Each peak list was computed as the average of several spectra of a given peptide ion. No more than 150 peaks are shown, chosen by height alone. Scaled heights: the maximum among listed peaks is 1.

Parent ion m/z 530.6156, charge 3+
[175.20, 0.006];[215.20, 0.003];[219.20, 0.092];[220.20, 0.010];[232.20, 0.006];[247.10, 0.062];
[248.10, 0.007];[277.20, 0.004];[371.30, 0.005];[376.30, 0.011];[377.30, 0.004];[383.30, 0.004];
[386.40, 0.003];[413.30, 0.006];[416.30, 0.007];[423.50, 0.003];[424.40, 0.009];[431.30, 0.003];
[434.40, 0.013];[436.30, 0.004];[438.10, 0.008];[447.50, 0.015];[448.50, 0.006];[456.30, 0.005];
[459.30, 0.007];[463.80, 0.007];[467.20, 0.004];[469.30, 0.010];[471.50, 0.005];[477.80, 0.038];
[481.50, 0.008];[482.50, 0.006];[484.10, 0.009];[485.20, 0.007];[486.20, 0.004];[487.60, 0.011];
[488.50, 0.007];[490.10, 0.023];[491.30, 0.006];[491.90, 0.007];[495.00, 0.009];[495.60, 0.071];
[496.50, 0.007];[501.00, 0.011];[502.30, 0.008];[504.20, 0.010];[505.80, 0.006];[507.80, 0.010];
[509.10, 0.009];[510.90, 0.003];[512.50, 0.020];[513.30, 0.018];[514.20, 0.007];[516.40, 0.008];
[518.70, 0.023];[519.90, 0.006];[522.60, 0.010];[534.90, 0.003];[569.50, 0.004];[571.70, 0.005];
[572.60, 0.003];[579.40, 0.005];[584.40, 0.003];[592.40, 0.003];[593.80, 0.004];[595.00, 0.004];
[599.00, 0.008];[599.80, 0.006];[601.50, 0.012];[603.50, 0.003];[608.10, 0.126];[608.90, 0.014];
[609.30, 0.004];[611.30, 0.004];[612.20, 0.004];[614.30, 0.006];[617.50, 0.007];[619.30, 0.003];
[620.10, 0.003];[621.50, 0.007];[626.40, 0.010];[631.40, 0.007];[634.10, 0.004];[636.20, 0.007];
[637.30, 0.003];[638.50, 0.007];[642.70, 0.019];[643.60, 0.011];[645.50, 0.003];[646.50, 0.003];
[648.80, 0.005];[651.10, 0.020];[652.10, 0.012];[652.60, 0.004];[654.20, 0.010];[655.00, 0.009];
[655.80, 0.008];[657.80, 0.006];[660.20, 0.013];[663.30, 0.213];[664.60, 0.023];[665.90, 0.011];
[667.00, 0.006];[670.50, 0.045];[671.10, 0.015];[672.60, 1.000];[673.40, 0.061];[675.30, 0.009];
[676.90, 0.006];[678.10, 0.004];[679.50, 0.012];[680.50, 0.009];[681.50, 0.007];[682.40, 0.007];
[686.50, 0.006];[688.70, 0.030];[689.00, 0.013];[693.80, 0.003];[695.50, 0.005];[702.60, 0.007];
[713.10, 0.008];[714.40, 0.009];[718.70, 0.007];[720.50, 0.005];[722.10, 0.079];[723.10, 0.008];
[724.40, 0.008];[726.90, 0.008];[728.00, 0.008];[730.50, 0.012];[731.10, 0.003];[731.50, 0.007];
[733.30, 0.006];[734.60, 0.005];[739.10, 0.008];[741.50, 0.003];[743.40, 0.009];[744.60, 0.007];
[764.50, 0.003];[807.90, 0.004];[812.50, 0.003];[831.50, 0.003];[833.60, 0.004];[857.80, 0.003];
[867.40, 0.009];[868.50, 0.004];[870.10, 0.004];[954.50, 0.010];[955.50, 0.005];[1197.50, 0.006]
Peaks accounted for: y(8)²⁺ 477.80 | y(10)²⁺ +FL 608.10 | y(11)²⁺ +E 672.60 | y(12)²⁺ +V 722.10 | b(2) +FV 247.10 | b(8)²⁺ 495.60 | y(11)-H2O²⁺ 663.30 | a(2) 219.20
Candidate: FVEFLSHENNLLK
How sure: 99%
Modifications: none | Theoretical neutral mass: 1588.8249 Da | Matched intensity: 59% | Bonds covered: 5 of 12 | From protein: Importin subunit alpha-1 (cut15, O14063) | Position in protein: 126-138 | Taxon: Schizosaccharomyces pombe

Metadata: The material is from Schizosaccharomyces pombe. Peptides were fragmented with CID. Fragment masses are of low resolution, good to about 0.5 m/z.